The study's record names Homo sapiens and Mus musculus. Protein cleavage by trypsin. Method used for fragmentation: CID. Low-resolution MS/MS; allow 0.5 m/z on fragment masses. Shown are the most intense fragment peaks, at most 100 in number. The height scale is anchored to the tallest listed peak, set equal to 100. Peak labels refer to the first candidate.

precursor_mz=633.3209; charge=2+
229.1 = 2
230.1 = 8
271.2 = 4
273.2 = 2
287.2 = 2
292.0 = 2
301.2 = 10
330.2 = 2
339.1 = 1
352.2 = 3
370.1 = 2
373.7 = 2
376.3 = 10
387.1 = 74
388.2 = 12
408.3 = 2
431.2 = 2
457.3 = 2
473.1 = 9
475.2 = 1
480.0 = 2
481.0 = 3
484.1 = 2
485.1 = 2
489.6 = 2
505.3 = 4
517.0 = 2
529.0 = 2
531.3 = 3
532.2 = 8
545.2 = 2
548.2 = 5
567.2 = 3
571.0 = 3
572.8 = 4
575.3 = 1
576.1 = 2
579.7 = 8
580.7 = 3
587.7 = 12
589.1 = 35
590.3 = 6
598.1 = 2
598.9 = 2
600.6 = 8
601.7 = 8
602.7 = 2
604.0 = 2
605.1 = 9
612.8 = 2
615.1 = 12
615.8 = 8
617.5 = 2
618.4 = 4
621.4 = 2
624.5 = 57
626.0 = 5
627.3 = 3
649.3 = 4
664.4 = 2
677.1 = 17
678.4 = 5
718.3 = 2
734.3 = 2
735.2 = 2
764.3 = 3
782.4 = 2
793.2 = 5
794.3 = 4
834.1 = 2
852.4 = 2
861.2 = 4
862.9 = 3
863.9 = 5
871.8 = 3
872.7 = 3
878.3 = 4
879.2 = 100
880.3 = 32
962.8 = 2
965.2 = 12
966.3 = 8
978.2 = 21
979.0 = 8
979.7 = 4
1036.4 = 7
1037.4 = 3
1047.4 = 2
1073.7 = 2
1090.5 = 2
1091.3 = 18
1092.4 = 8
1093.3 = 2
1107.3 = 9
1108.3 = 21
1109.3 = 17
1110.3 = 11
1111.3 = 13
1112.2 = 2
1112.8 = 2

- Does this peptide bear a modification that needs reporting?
  Yes. To be listed: a TMT 6/10/11-plex tag on the N-terminus and carbamidomethylation on C3.

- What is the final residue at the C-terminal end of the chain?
  R (arginine).

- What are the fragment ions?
  y3+	387.1
y5+	589.1
y6+	718.3
y7+	878.3
y8+	965.2
b1+	301.2
b3+	548.2
b4+	677.1
b5+	764.3
b6+	879.2
b7+	978.2
b8+	1091.3
parent-H2O++	624.5
b6+ M+1	880.3
y8+ M+1	966.3
b8+ M+1	1092.4

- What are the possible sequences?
  (tmt)-ASC(cam)ESDVLR
How sure: confident

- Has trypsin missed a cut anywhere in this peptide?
  Zero missed sites.